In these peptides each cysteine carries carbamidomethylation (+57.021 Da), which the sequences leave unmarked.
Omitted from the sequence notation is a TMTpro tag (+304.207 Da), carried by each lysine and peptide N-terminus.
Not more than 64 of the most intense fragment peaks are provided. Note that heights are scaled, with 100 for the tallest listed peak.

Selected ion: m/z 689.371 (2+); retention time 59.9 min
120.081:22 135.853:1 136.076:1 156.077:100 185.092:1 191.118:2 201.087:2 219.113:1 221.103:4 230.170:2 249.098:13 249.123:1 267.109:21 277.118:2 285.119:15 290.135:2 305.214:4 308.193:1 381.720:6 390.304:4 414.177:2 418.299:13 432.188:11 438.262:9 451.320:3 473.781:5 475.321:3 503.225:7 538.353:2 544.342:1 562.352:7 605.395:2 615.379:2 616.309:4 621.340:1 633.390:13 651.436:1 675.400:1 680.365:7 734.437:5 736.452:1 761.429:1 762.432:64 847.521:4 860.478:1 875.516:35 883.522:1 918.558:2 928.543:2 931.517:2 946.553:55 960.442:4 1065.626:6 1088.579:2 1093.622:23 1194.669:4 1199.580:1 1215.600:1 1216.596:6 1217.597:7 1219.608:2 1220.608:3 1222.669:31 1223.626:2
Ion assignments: y1 156.077, y2 285.119, y3 432.188, y4 503.225, y5 616.309, y9 960.442, b1 418.299, b2 475.321, b3 562.352, b4 633.390, b5 762.432, b6 875.516, b7 946.553, b8 1093.622, b9 1222.669, y2-H2O 267.109, y3-H2O 414.177, b3-H2O 544.342, b4-H2O 615.379, b7-H2O 928.543, a1 390.304, a4 605.395, a5 734.437, a6 847.521, a7 918.558, a8 1065.626, a9 1194.669, parent-H2O++ 680.365, AF-CO internal 191.118, AE internal 201.087, AF internal 219.113, FE-CO internal 249.123, FE internal 277.118, imm. F 120.081, whole tag 305.214
Suggested sequence: IGSAELAFEH
P(correct): 99%
Mods: only the fixed ones
Share of listed intensity explained: 85%
Protein match: Trafficking protein particle complex subunit 11 (Trappc11, B2RXC1)
Residues: 306-315
Taxon: Mus musculus
Observed mass: 1376.727 Da
Termini: one end was not made by the enzyme
Residues the ladder does not order: none

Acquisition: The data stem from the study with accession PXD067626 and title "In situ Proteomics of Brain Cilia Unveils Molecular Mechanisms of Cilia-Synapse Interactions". Sample source (organism): Mus musculus. Sample conditions: extract: streptavidin-enriched biotinylated proteins; fraction: fraction 4. The peptides come from proteins digested with trypsin. Fragment ions were generated by HCD.